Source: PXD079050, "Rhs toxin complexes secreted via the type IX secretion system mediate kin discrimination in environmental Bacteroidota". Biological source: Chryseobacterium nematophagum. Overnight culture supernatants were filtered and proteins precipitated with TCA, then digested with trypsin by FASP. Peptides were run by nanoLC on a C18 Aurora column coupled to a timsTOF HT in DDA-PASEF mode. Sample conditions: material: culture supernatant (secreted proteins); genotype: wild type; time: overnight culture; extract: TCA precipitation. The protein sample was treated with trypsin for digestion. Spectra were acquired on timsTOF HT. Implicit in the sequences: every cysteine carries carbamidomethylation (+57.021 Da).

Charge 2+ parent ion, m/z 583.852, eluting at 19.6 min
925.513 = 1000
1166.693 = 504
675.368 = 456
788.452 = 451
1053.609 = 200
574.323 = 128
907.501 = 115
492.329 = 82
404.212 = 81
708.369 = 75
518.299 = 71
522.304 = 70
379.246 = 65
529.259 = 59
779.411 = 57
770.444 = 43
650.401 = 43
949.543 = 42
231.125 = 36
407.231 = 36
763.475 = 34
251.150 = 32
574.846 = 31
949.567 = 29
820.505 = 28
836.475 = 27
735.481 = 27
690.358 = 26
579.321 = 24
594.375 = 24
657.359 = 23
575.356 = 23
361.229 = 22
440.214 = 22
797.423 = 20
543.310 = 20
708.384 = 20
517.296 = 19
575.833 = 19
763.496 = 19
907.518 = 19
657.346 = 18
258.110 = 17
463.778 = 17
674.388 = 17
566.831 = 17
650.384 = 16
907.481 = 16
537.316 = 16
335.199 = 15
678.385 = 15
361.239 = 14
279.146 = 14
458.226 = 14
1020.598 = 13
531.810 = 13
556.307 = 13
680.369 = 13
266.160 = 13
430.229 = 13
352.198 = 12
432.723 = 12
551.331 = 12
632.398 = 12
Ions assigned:
y4: 404.212
y5 +I: 517.296
y6 +G: 574.323
y7 +T: 675.368
y8 +L: 788.452
y9 +H: 925.513
y10 +K: 1053.609
b3 +LKH: 379.246
b4 +L: 492.329
b6 +TG: 650.401
b7 +I: 763.475
b8 +G: 820.505
b9 +E: 949.543
b10 +A: 1020.598
y6-H2O: 556.307
y6-NH3 2+: 279.146
y7-H2O: 657.359
y8-H2O: 770.444
y9-H2O: 907.501
y10-H2O 2+: 518.299
b3-H2O: 361.239
b6-H2O: 632.398
prec-H2O 2+: 574.846
prec: 1166.693
internal-HL: 251.150
internal-GEA: 258.110
internal-KH: 266.160
internal-HLT: 352.198
Ranking:
1. LKHLTGIGEAK, firm
Mods: none; Calculated mass: 1165.6819 Da; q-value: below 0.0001; Source protein: Chaperone protein HtpG (htpG, A0A3M7TIL3); Residues: 43-53; Taxon: Chryseobacterium nematophagum; Residues whose order the peaks leave open: none